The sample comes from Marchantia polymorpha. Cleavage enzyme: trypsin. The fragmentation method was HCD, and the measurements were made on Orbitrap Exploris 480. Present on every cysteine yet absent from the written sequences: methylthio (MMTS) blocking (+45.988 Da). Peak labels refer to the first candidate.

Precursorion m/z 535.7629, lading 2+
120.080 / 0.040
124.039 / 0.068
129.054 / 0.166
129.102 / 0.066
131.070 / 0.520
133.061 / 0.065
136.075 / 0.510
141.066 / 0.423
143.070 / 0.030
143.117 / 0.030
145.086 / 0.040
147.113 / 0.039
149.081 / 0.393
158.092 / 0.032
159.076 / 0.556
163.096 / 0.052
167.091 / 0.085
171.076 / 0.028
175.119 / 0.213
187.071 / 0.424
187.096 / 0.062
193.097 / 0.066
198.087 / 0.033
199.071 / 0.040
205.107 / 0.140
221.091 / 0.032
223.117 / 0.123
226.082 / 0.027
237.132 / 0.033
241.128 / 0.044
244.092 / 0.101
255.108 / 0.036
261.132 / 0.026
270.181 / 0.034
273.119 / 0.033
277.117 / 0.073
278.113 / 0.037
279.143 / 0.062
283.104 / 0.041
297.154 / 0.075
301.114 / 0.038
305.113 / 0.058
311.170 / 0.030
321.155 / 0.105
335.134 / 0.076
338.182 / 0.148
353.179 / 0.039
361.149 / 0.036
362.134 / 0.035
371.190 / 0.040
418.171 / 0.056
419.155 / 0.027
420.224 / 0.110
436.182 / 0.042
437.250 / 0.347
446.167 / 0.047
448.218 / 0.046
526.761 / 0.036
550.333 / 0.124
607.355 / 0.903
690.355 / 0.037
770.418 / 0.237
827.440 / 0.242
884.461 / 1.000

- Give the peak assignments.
  y1 at 175.119 | y2 at 338.182 | y3 at 437.250 | y4 at 550.333 | y5 at 607.355 | y6 at 770.418 | y7 at 827.440 | y8 at 884.461 | b2 at 187.071 | b3 at 244.092 | b4 at 301.114 | y1-NH3 at 158.092 | y2-NH3 at 321.155 | y3-NH3 at 420.224 | b3-H2O at 226.082 | b4-H2O at 283.104 | b5-H2O at 446.167 | a2 at 159.076 | a4 at 273.119 | p-H2O²⁺ at 526.761 | internal GY-CO at 193.097 | internal GY at 221.091 | internal GIV at 270.181 | internal GGY at 278.113 | internal GGYG at 335.134 | imm. Y at 136.075

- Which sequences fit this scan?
  GEGGYGIVYR
Est. probability: 0.90

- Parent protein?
  non-specific serine/threonine protein kinase (AXG93_4085s1070, A0A176WKD5), residues 295 to 304 (not unique: other genes encoding it, 1).

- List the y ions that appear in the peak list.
  y1, y2, y3, y4, y5, y6, y7 and y8.